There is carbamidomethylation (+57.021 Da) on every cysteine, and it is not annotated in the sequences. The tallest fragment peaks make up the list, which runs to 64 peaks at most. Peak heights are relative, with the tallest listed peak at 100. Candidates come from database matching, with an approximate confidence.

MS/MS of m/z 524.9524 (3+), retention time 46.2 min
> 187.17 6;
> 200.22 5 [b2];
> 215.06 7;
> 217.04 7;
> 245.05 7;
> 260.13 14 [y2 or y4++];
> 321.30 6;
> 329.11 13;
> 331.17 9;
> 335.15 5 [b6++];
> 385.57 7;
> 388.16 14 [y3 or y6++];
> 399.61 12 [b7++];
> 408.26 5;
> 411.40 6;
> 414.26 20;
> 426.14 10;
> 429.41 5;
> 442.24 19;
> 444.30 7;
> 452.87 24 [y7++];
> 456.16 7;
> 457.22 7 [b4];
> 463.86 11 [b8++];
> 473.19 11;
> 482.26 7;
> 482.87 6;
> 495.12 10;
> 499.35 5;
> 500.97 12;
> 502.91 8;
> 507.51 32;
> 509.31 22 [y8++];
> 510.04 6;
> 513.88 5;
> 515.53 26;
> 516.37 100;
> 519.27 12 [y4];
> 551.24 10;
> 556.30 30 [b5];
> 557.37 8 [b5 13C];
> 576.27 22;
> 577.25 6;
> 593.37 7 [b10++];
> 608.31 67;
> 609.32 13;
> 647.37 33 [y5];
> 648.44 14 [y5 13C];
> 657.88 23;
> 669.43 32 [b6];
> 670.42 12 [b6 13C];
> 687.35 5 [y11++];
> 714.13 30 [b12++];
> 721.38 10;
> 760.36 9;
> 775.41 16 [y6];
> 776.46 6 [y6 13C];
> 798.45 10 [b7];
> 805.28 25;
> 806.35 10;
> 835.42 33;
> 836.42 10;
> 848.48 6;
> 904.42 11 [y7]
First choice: AKQEVIEQQMQIK
Confidence: 0.99
Calculated mass: 1571.8341 Da; Matched intensity: 36%; Bond coverage: 9 of 12; From protein: Flotillin (HNR31_003644, A0A7V9ZA20); Position in protein: 279-291; Protein's organism: Thermaerobacillus caldiproteolyticus; Observed mass: 1571.835 Da

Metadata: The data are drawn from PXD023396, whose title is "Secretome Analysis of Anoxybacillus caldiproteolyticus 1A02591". The analysed material came from Thermaerobacillus caldiproteolyticus. Sample details: strain: 1A02591; material: culture supernatant (secretome); medium: casein medium (0.3% casein, 0.2% yeast extract, artificial seawater, pH 7.5); time: 12 h growth at 55°C; extract: TCA/acetone precipitated proteins, trypsin digest; genome: JAEILW000000000. Cleavage enzyme: trypsin. Run on LTQ Orbitrap Elite, fragmented with CID. Fragment masses are of low resolution, good to about 0.5 m/z.